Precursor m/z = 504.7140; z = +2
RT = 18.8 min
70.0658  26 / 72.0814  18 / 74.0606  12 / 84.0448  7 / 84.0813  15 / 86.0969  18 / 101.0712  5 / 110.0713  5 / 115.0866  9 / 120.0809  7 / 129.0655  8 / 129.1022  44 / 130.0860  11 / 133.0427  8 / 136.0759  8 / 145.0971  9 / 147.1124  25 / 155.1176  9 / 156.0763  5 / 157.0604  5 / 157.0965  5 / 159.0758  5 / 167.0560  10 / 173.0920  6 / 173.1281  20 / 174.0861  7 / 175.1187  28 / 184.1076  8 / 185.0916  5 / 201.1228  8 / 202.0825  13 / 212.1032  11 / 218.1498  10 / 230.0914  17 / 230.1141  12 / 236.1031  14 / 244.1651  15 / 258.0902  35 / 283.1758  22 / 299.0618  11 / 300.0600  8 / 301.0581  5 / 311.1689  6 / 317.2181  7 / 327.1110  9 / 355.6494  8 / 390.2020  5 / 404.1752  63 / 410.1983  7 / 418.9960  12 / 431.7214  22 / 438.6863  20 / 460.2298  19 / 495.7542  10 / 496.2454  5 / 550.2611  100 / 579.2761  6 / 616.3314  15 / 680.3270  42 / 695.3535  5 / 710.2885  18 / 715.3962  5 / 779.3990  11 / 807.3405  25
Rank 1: GGSPC(cam)PYDR
P(correct): 0.90
Modified residues: carbamidomethylation on C5
Formula: C41H61N13O15S
Error: +0.4 ppm
Explained intensity: 34%
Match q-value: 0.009
Neutral mass: 1007.413 Da
Order taken from the database: G1-S3, P6-D8
Ion assignments: y1 at 175.1187 | y4 at 550.2611 | y5 at 710.2885 | y5^2 at 355.6494 | y6 at 807.3405 | y6^2 at 404.1752 | b3 at 202.0825 | y7-H2O^2 at 438.6863 | a3 at 174.0861 | imm P at 70.0658 | imm C(cam) at 133.0427 | imm Y at 136.0759

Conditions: Protease: trypsin.